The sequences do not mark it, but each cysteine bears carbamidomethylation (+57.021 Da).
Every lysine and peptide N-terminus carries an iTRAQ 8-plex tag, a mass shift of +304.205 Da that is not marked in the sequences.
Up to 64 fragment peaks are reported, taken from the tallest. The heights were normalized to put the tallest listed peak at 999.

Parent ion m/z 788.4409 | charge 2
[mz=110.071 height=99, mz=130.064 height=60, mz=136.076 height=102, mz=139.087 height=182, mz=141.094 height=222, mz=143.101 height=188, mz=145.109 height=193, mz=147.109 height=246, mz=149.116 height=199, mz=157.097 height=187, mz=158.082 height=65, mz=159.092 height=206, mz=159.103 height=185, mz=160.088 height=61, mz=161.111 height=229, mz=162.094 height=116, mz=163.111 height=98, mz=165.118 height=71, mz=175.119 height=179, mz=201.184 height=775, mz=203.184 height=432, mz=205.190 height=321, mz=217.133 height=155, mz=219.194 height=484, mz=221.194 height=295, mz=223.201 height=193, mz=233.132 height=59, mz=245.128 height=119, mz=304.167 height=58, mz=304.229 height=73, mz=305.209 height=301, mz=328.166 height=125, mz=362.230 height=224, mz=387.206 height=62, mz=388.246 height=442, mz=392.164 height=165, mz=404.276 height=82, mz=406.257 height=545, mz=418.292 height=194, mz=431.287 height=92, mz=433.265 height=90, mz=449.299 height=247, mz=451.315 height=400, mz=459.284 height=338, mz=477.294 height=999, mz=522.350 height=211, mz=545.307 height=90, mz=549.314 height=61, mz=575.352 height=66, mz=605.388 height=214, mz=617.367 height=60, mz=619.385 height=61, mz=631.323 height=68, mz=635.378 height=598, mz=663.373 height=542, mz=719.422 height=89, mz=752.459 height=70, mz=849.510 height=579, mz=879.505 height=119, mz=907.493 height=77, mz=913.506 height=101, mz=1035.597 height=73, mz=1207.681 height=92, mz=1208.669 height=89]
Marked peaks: y1 451.315; y2 522.350; y5 913.506; b1 406.257; b2 477.294; b3 663.373; b5 907.493; y3-CH4SO 605.388; y4-CH4SO 752.459; y5-CH4SO 849.510; b2-H2O 459.284; a2 449.299; a3 635.378; int(PFM[Oxidation]) 392.164; imm(W) 159.092; whole tag 305.209
Sequences that fit:
1. TAWPFM[Oxidation]AK, confident, 99%
Molecular formula: C60[13C]14H114N16[15N]2O17S | Calculated mass: 1574.8740 Da | Error: -4.3 ppm | Intensity explained: 42% | Backbone bonds with an ion: 6 of 7

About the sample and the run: The material is from Phaeodactylum tricornutum. Sample conditions: material: cells. Peptides were generated by digestion with trypsin. The experiment used LTQ Orbitrap Velos as its mass spectrometer.